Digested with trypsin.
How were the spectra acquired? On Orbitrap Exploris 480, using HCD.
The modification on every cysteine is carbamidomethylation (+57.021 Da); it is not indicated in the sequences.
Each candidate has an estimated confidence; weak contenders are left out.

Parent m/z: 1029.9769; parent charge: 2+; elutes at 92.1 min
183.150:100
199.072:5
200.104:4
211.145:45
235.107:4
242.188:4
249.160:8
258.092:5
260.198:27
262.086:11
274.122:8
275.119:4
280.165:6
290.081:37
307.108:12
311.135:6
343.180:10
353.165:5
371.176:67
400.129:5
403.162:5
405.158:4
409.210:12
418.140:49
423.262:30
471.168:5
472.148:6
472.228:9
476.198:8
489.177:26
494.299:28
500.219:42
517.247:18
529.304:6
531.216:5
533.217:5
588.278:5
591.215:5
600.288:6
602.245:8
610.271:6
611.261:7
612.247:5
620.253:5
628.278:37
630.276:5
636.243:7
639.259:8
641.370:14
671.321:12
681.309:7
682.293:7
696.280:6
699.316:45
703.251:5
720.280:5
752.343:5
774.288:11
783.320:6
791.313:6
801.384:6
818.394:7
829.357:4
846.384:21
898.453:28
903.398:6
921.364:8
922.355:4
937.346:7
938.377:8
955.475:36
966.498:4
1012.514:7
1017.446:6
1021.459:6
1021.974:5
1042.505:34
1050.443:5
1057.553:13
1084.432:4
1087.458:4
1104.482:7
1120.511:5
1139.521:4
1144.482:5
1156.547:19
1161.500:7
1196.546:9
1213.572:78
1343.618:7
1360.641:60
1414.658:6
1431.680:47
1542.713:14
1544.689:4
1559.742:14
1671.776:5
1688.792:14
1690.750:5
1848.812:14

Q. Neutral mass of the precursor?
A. 2057.939 Da, which is the difference m/z − 1.00728 multiplied by 2.

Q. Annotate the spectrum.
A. 260.20 -> y2 +IK | 423.26 -> y3 +Y | 494.30 -> y4 +A | 641.37 -> y5 +F | 898.45 -> y7 +PC | 955.48 -> y8 +G | 1042.51 -> y9 +S | 1156.55 -> y10 +N | 1213.57 -> y11 +G | 1360.64 -> y12 +F | 1431.68 -> y13 +A | 1559.74 -> y14 +Q | 1688.79 -> y15 +E | 1848.81 -> y16 +C | 211.15 -> b2 +PI | 371.18 -> b3 +C | 500.22 -> b4 +E | 628.28 -> b5 +Q | 699.32 -> b6 +A | 846.38 -> b7 +F | 903.40 -> b8 +G | 1017.45 -> b9 +N | 1104.48 -> b10 +S | 1161.50 -> b11 +G | 242.19 -> y2-H2O | 1139.52 -> y10-NH3 | 1196.55 -> y11-NH3 | 1343.62 -> y12-NH3 | 1414.66 -> y13-NH3 | 1542.71 -> y14-NH3 | 353.17 -> b3-H2O | 610.27 -> b5-H2O | 681.31 -> b6-H2O | 682.29 -> b6-NH3 | 829.36 -> b7-NH3 | 1087.46 -> b10-NH3 | 1144.48 -> b11-NH3 | 183.15 -> a2 | 343.18 -> a3 | 671.32 -> a6 | 818.39 -> a7 | 1021.46 -> precursor-NH3²⁺ | 200.10 -> QA internal | 235.11 -> AY internal | 258.09 -> PC internal | 262.09 -> CE-CO internal | 274.12 -> IC internal | 290.08 -> CE internal | 400.13 -> CEQ-H2O internal | 405.16 -> PCF internal | 418.14 -> CEQ internal | 476.20 -> PCFA internal | 489.18 -> CEQA internal | 639.26 -> PCFAY internal | 752.34 -> PCFAYI internal

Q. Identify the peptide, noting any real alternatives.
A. PICEQAFGNSGPCFAYIK (99%)

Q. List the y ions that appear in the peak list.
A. y2, y3, y4, y5, y7, y8, y9, y10, y11, y12, y13, y14, y15 and y16.

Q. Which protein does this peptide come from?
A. Chymotrypsin inhibitor SCI-II (P10832), residues 7 to 24 (not unique: other genes encoding it, 4).